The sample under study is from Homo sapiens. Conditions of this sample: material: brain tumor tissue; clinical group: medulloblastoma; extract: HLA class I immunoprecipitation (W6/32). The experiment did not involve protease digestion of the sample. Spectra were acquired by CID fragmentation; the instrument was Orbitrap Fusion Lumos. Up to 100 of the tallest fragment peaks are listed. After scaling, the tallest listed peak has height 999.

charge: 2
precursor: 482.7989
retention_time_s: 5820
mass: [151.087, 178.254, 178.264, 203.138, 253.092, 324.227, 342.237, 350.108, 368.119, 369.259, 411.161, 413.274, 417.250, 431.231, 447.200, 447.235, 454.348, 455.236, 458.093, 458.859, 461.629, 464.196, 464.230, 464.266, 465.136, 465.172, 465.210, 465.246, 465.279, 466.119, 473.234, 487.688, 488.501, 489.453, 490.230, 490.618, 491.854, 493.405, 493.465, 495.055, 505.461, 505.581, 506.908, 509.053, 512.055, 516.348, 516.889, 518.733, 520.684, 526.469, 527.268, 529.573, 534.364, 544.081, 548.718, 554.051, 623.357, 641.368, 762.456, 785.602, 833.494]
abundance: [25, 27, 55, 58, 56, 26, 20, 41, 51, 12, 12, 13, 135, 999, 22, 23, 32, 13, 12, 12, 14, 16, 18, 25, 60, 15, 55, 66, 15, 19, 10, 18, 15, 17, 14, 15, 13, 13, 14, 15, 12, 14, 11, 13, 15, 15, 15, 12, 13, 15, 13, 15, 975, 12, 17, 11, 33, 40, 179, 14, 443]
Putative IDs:
- LPLPLPMAL [0.98]
Chemical formula: C47H81N9O10S | Monoisotopic mass: 963.5827 Da | Error: +0.6 ppm | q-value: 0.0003 | Protein: Angiomotin-like protein 1 (AMOTL1, Q8IY63) | Protein's organism: Homo sapiens
Assignments: 203.138 [y_2], 431.231 [y_4], 641.368 [y_6], 324.227 [b_3], 534.364 [b_5], 762.456 [b_7], 833.494 [b_8], 516.348 [b_5-H2O]